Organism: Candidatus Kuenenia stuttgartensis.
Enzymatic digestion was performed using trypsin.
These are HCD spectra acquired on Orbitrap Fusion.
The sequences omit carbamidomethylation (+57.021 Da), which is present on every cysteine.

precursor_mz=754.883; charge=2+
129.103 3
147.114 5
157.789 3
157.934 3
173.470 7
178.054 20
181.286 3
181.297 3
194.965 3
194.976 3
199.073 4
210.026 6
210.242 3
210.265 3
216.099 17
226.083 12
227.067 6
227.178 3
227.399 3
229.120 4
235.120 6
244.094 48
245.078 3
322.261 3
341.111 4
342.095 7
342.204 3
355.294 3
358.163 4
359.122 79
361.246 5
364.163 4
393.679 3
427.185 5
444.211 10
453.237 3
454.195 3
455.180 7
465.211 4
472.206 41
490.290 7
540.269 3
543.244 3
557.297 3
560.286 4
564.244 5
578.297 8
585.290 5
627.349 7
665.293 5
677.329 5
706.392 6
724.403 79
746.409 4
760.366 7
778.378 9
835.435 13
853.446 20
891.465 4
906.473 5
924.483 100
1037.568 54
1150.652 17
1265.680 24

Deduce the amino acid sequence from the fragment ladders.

The precursor m/z of 754.883 at charge 2+ translates to a neutral mass of 1507.751 Da.

Start at 19.018 (water plus a proton) and follow the y series from the C-terminus:
y1 147.114: +128.096 = K
y3 361.246: +214.132 = a mass that would fit L/I + T
y4 490.290: +129.044 = E
y5 627.349: +137.059 = H
y6 724.403: +97.054 = P
y7 853.446: +129.043 = E
y8 924.483: +71.037 = A
y9 1037.568: +113.085 = L/I
y10 1150.652: +113.084 = L/I
y11 1265.680: +115.028 = D
From the final y ion to the whole peptide (MH+): 243.08 = a mass that would fit D + Q, or E + N

b series | from N-terminus | start H+ (1.007):
b2 244.094: +243.087 = a mass that would fit D + Q, or E + N, or G + W
b3 359.122: +115.028 = D
b4 472.206: +113.084 = L/I
b5 585.290: +113.084 = L/I

Together the steps give [243.087 Da]DLLAEPHE[214.132 Da]K, with each open stretch written as its mass. L is written for L/I.

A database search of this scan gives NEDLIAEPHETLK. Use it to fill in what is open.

243.087: NE, 243.086 by calculation
214.132: TL, 214.132 by calculation
Its calculated mass is 1507.752 Da, and the precursor gives 1507.751.

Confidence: high
Identified fragments: 147.11 = y(1) +K | 361.25 = y(3) +TL | 490.29 = y(4) +E | 627.35 = y(5) +H | 724.40 = y(6) +P | 853.45 = y(7) +E | 924.48 = y(8) +A | 1037.57 = y(9) +I | 1150.65 = y(10) +L | 1265.68 = y(11) +D | 244.09 = b(2) +NE | 359.12 = b(3) +D | 472.21 = b(4) +L | 585.29 = b(5) +I | 129.10 = y(1)-H2O | 706.39 = y(6)-H2O | 835.44 = y(7)-H2O | 906.47 = y(8)-H2O | 226.08 = b(2)-H2O | 227.07 = b(2)-NH3 | 341.11 = b(3)-H2O | 342.10 = b(3)-NH3 | 454.20 = b(4)-H2O | 455.18 = b(4)-NH3 | 216.10 = a(2) | 444.21 = a(4) | 557.30 = a(5) | 227.18 = internal LI | 229.12 = internal DL | 235.12 = internal PH | 245.08 = internal ED | 342.20 = internal DLI | 358.16 = internal EDL | 364.16 = internal EPH | 465.21 = internal PHET | 578.30 = internal PHETL